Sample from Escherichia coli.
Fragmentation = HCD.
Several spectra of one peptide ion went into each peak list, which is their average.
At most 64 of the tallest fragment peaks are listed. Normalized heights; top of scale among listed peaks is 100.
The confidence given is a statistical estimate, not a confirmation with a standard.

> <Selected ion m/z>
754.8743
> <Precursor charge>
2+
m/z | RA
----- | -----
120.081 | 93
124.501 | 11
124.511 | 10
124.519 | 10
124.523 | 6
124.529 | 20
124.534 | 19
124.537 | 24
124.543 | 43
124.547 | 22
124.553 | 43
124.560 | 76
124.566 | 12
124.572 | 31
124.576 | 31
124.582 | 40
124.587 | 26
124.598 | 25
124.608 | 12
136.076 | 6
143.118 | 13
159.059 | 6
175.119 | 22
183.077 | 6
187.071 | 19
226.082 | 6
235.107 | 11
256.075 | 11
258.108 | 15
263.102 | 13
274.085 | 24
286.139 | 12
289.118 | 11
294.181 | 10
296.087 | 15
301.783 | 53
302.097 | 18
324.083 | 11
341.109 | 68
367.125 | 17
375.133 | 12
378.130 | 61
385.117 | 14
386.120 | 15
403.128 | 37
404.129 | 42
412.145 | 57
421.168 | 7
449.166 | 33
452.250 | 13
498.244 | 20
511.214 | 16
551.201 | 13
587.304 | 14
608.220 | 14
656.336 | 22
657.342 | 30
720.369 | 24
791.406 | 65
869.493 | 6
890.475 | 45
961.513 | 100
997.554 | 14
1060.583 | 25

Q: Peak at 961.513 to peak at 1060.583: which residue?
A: The difference is 99.070, which corresponds to valine (V), residue mass 99.068.

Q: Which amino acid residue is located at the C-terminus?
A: Arginine (R)

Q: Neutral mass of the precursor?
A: M = (m/z − 1.00728) × 2 = 1507.734 Da.

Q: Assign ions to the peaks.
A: 175.12 y(1) +R, 720.37 y(6), 791.41 y(7) +A, 890.48 y(8) +V, 961.51 y(9) +A, 1060.58 y(10) +V, 263.10 b(2) +FD, 378.13 b(3) +D, 449.17 b(4) +A, 235.11 a(2), 421.17 a(4), 286.14 int DAV, 302.10 int DDA, 120.08 imm F

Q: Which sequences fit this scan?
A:
- FDDAVAVATAEMLR 0.99

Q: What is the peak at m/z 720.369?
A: You are looking at y(6) at m/z 720.369, which corresponds to the last 6 residues (TAEMLR), charge 1+.